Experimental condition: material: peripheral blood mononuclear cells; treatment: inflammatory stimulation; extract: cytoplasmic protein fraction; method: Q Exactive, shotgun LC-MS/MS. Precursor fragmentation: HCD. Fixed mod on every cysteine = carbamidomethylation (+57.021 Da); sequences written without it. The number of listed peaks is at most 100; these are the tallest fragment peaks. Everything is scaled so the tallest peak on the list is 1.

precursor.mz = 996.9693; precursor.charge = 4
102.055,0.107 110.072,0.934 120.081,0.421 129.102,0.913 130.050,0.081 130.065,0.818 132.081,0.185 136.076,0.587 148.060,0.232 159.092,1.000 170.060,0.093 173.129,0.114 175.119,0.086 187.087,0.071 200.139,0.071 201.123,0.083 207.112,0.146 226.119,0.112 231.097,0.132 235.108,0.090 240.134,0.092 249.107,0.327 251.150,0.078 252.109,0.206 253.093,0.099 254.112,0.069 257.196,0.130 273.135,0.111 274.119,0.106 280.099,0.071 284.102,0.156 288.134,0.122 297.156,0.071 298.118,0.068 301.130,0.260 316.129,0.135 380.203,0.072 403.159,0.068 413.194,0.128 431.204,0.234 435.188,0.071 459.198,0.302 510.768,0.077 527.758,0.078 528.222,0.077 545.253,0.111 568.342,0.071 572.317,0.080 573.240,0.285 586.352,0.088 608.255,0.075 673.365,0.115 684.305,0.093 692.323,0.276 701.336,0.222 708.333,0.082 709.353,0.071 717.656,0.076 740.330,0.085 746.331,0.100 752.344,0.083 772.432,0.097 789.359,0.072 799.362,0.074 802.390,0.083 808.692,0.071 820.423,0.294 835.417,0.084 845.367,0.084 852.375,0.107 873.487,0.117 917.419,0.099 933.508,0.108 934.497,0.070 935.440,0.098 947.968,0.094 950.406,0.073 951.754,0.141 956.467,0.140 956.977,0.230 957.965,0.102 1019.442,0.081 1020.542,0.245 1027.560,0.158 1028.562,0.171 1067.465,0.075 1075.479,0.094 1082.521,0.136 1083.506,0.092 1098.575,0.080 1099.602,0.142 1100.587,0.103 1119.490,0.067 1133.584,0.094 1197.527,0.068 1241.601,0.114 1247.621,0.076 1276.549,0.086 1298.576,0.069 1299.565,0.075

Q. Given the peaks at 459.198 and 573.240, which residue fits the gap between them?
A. Measured gap 114.042 versus residue mass 114.043: a match to asparagine (N).

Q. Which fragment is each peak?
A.
  102.055 Imm-E
  110.072 Imm-H
  120.081 Imm-F
  130.050 y1-18
  136.076 Imm-Y
  148.060 y1
  159.092 Imm-W
  173.129 int(LS-28)
  201.123 int(LS)
  207.112 int(SF-28)
  231.097 y2-18
  235.108 int(SF)
  249.107 y2
  251.150 int(HL)
  252.109 int(HN)
  253.093 int(DH)
  257.196 int(KK)
  273.135 int(YH-28)
  274.119 int(SW)
  288.134 int(WT)
  298.118 int(WE-18)
  301.130 int(YH)
  316.129 int(WE)
  380.203 int(HNK)
  403.159 int(SWE)
  431.204 a4
  435.188 y3
  459.198 b4
  510.768 y8^2+
  572.317 int(KKEW)
  573.240 b5
  684.305 b6-17
  692.323 y5
  701.336 b6
  746.331 b19^3+
  820.423 y6
  917.419 b8-18
  933.508 y7
  935.440 b8
  950.406 b16^2+
  1020.542 y8
  1075.479 b18^2+
  1082.521 b9
  1276.549 b21^2+
  1298.576 b11

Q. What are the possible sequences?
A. GTYHNKSFFTDDDKQDHLSWEWNLSIKKEWTE (0.99)